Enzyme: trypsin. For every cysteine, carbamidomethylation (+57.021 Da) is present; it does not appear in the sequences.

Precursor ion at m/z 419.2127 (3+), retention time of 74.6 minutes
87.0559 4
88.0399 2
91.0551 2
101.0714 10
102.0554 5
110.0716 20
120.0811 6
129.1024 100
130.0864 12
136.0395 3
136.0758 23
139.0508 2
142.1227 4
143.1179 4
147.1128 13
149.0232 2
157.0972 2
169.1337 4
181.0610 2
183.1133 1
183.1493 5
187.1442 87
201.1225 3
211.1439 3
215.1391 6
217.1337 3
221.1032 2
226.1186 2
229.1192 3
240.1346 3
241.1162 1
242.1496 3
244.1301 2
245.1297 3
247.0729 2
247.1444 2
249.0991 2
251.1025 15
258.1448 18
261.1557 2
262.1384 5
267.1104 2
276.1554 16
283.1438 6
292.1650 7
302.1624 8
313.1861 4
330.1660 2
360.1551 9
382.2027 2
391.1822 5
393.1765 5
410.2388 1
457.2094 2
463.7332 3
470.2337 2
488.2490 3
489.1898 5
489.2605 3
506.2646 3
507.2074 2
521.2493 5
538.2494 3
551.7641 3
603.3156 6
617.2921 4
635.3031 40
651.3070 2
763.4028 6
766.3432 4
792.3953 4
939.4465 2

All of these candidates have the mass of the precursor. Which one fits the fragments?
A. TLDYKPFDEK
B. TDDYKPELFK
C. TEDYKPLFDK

A, that is, TLDYKPFDEK. Count of matched b and y ions: 11 for A, 1 for B and 2 for C.

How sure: 99%
Fragment matches:
147.1128 → y1
276.1554 → y2
391.1822 → y3
538.2494 → y4
635.3031 → y5
763.4028 → y6
382.2027 → y6^2+
463.7332 → y7^2+
521.2493 → y8^2+
215.1391 → b2
330.1660 → b3
129.1024 → y1-H2O
130.0864 → y1-NH3
258.1448 → y2-H2O
617.2921 → y5-H2O
603.3156 → b5-H2O
302.1624 → b5-H2O^2+
187.1442 → a2
201.1225 → internal LD-CO
217.1337 → internal PF-CO
229.1192 → internal LD
245.1297 → internal PF
292.1650 → internal YK
360.1551 → internal PFD
488.2490 → internal KPFD
88.0399 → Imm-D
102.0554 → Imm-E
120.0811 → Imm-F
136.0758 → Imm-Y